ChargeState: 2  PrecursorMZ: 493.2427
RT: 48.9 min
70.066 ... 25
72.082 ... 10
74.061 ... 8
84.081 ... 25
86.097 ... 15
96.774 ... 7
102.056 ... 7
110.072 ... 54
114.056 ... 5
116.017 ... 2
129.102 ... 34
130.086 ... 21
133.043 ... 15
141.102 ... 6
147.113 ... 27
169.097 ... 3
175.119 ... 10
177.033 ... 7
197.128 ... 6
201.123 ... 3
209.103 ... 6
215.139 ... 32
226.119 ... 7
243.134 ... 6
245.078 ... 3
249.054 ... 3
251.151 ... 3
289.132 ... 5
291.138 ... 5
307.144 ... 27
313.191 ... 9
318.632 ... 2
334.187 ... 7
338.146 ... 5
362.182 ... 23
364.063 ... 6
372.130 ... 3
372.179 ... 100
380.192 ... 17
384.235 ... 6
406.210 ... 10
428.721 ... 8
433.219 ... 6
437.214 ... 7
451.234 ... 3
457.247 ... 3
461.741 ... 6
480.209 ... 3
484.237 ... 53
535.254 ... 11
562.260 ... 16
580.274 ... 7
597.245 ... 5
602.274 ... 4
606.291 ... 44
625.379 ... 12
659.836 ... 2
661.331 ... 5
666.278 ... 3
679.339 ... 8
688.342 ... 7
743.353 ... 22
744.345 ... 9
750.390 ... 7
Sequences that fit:
1. ELHAEVC(cam)K - 99%
Mods: carbamidomethylation on C7; Chemical formula: C41H68N12O14S; Calculated monoisotopic mass: 984.4699 Da; Explained intensity: 78%; Stretches of unproven order: none
Matched peaks: {"y6²⁺": 372.179, "immonium H": 110.072, "prec-H2O²⁺": 484.237, "y5": 606.291, "y1-H2O": 129.102, "a2": 215.139, "y1": 147.113, "y2": 307.144, "immonium K-NH3": 84.081, "b3-H2O": 362.182, "y6": 743.353, "y1-NH3": 130.086, "b3": 380.192, "b5-H2O": 562.260, "immonium C(cam)": 133.043, "immonium L/I": 86.097, "y4": 535.254, "immonium V": 72.082, "y3": 406.210, "b6": 679.339, "y7²⁺": 428.721, "a1": 102.056, "int. HAEV": 437.214, "b5": 580.274, "b4²⁺": 226.119, "b4-H2O": 433.219, "b2": 243.134, "int. HA": 209.103, "y2-H2O": 289.132, "b6-H2O": 661.331, "int. HAE": 338.146, "int. LH": 251.151, "b4": 451.234}

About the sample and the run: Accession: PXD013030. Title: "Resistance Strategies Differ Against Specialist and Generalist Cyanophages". Peptides were generated by digestion with trypsin. Instrument = Q Exactive; fragmentation = HCD.